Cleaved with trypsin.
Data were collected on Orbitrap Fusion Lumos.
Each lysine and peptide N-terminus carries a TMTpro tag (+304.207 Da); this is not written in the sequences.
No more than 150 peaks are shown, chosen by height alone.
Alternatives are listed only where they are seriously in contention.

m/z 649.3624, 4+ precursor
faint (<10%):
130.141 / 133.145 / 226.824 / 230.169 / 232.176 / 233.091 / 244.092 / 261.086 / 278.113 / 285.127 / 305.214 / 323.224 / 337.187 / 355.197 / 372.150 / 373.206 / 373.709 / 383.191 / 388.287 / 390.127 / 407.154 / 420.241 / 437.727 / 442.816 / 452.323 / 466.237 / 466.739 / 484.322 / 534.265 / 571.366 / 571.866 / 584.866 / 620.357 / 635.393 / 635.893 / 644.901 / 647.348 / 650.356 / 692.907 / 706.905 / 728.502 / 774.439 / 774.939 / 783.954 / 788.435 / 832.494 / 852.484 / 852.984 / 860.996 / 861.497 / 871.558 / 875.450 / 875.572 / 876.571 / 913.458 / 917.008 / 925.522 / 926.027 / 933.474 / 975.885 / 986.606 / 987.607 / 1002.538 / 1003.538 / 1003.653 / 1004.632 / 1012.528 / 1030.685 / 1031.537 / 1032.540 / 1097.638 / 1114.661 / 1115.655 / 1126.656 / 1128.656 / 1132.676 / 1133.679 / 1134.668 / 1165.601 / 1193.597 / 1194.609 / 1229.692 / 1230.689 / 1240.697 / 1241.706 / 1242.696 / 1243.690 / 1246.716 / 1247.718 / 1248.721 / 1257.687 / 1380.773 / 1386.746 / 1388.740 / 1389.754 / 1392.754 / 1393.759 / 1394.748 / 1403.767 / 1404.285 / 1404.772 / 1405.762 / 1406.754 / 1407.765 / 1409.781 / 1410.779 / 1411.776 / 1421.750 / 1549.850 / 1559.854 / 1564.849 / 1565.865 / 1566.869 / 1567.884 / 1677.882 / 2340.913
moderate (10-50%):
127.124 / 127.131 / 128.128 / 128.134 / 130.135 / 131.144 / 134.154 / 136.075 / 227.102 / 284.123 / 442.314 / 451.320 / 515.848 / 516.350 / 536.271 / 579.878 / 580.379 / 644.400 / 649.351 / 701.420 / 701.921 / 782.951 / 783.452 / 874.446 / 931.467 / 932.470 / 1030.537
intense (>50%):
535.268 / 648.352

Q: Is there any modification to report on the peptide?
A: No.

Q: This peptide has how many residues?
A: 14 amino acid residues.

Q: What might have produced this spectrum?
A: DDLPEGVYNEQFKK
Assignment confidence: 0.99

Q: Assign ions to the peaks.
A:
reporter	127.124
reporter	127.131
reporter	128.128
reporter	128.134
reporter	130.135
reporter	130.141
reporter	131.144
reporter	133.145
reporter	134.154
immonium Y	136.075
PE internal	227.102
NE internal	244.092
YN internal	278.113
PEG internal	284.123
PEG internal isotope	285.127
whole tag	305.214
NEQ internal	372.150
PEGV internal	383.191
YNE internal	407.154
b1	420.241
y2++	442.314
y2++ isotope	442.816
y1	451.320
y1 isotope	452.323
y3++	515.848
y3++ isotope	516.350
b2	535.268
b2 isotope	536.271
y4-NH3++	571.366
y4-NH3++ isotope	571.866
y4++	579.878
FK internal	580.379
a3	620.357
y5-H2O++	635.393
y5-H2O++ isotope	635.893
y5++	644.400
y5++ isotope	644.901
y6-NH3++	692.907
y6++	701.420
y6++ isotope	701.921
y7-NH3++	774.439
y7-NH3++ isotope	774.939
y7++	782.951
y7++ isotope	783.452
y7++ 2nd isotope	783.954
y9-NH3++	852.484
y9-NH3++ isotope	852.984
y9++	860.996
y9++ isotope	861.497
b5	874.446
b5 isotope	875.450
b6-H2O	913.458
y10-NH3++	917.008
y10++	925.522
y10++ isotope	926.027
b6	931.467
b6 isotope	932.470
b6 2nd isotope	933.474
a7	1002.538
a7 isotope	1003.538
b7-H2O	1012.528
b7	1030.537
y3	1030.685
b7 isotope	1031.537
b7 2nd isotope	1032.540
a8	1165.601
b8	1193.597
b8 isotope	1194.609

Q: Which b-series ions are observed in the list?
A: b1, b2, b5, b6, b7 and b8.

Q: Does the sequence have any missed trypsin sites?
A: Cleavage was missed after K13, for a total of 1.

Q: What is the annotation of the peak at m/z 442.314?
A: m/z 442.314 is y2++: the last 2 residues (KK), charge 2+.